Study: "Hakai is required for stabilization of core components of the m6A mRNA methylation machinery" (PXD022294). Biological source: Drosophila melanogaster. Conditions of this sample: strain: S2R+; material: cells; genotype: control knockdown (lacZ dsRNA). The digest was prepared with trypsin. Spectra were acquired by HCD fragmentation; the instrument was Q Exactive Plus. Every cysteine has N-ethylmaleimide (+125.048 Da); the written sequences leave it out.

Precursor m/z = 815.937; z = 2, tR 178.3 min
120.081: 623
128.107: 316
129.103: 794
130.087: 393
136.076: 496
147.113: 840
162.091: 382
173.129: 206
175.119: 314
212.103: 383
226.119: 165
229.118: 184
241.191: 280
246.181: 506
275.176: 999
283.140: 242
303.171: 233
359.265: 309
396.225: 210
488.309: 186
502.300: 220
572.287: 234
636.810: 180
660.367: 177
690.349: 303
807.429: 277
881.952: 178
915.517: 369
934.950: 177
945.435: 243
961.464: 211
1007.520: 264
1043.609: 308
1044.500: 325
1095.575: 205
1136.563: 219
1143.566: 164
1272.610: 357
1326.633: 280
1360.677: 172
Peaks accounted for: y1 (147.11), y2 (246.18), y3 (359.27), y4 (488.31), y8 (915.52), y9 (1043.61), y11^2+ (660.37), b8 (945.44), b9 (1044.50), b10 (1143.57), b10^2+ (572.29), b11 (1272.61), b11^2+ (636.81), y1-H2O (129.10), y1-NH3 (130.09), precursor-NH3^2+ (807.43), internal VE (229.12), imm(F) (120.08)
Ranking:
1) [-17.0265]-QLSFEKNDVVELVK (prob. 99%)
Explained intensity: 50%; Bonds covered: 9 of 13; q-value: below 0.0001; Protein: tRNA (cytosine(34)-C(5))-methyltransferase (Nsun2, Q9W4M9); Location: 434-447; Observed mass: 1629.859 Da; Residues the ladder does not order: Q1-S3, F4-E5, N7-D8